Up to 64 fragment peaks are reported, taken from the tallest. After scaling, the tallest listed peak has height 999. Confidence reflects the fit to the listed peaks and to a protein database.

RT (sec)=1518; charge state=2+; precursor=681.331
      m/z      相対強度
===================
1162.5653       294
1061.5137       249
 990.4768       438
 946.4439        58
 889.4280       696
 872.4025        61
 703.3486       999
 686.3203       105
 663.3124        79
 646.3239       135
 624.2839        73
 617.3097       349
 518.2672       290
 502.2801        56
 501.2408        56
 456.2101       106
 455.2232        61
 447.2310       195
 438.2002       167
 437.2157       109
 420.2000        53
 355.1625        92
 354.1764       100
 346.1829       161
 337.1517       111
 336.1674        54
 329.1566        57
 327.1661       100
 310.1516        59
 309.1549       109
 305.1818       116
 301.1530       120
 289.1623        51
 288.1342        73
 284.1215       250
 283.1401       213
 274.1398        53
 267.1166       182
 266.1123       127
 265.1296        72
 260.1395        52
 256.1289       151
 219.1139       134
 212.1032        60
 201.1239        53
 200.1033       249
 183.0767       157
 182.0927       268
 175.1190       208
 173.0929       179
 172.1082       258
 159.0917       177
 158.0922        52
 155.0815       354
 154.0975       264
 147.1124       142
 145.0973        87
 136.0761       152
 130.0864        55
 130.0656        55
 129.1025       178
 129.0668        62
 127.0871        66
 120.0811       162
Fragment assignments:
175.12 → y1
289.16 → y3
346.18 → y4
447.23 → y5
518.27 → y6
646.32 → y7
703.35 → y8
889.43 → y9
990.48 → y10
1061.51 → y11
1162.57 → y12
200.10 → b2
301.15 → b3
158.09 → y1-NH3
329.16 → y4-NH3
501.24 → y6-NH3
686.32 → y8-NH3
872.40 → y9-NH3
182.09 → b2-H2O
183.08 → b2-NH3
283.14 → b3-H2O
284.12 → b3-NH3
354.18 → b4-H2O
355.16 → b4-NH3
455.22 → b5-H2O
456.21 → b5-NH3
172.11 → a2
145.10 → AT-CO internal
155.08 → AT-H2O internal
173.09 → AT internal
256.13 → TAT-H2O internal
260.14 → TW-CO internal
274.14 → TAT internal
288.13 → TW internal
159.09 → imm W
Peptide: QATATWGQATGGGR, 99%
Mods: none | Formula: C56H88N20O20 | Calculated mass: 1360.6484 Da | Bond coverage: 11 of 13 | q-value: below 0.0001 | Source protein: TonB-dependent receptor (PMI0842, B4ETB0) | Protein positions: 426-439 | Taxon: Proteus mirabilis

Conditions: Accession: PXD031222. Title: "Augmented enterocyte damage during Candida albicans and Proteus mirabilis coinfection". The study covers Candida albicans and Proteus mirabilis HI4320. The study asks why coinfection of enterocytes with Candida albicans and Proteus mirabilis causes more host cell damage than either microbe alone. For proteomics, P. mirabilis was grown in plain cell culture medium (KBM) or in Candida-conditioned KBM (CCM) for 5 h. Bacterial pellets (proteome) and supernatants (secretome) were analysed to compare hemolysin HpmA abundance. The sample: strain: HI4320; medium: KBM cell culture medium; treatment: none (unconditioned medium); time: 5 h. The peptides come from proteins digested with trypsin. Acquired on Q Exactive HF.